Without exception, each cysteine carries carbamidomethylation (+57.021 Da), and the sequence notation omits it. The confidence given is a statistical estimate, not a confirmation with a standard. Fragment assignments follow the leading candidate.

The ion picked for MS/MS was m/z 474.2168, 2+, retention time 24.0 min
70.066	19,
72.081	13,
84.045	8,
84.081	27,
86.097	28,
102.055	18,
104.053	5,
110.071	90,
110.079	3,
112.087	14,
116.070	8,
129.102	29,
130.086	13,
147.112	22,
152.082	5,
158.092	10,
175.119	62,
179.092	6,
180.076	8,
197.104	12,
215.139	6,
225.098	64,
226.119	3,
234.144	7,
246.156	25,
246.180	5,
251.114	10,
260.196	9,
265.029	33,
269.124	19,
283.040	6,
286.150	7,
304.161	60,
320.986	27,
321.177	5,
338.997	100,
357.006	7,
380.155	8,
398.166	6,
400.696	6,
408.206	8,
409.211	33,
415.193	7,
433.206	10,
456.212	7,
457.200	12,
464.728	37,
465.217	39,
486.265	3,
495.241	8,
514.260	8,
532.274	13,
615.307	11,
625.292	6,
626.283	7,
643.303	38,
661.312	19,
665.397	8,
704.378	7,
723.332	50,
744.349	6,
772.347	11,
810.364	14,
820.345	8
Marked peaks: 147.112 (y1 +K) | 234.144 (y2 +S) | 321.177 (y3 +S) | 408.206 (y4 +S) | 495.241 (y5 +S) | 626.283 (y6 +M) | 723.332 (y7 +P) | 810.364 (y8 +S) | 225.098 (b2 +HS) | 129.102 (y1-H2O) | 130.086 (y1-NH3) | 197.104 (a2) | 70.066 (imm P) | 84.081 (imm K-NH3) | 104.053 (imm M) | 110.071 (imm H)
First choice: HSPMSSSSK
ID confidence: very strong
Molecular formula: C37H62N12O15S
Calculated mass: 946.4178 Da
Explained intensity: 32%
Cleavages seen: 8 of 8
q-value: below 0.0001
Order not shown by the fragments: none
Probably mixed in: EREVEER [z=2] - 175.119 (y1) | 286.150 (b2) | 304.161 (y2) | 415.193 (b3) | 433.206 (y3) | 514.260 (b4) | 532.274 (y4) | 643.303 (b5) | 661.312 (y5) | 772.347 (b6)

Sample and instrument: The study's record names Macaca mulatta and Rattus norvegicus. Sample conditions: material: dorsolateral prefrontal cortex; time: 25.3 years of age; age group: aged; extract: heat-stable fraction, total lysate (unenriched). Proteins were digested with trypsin. The mass spectrometer used for acquisition was Q Exactive.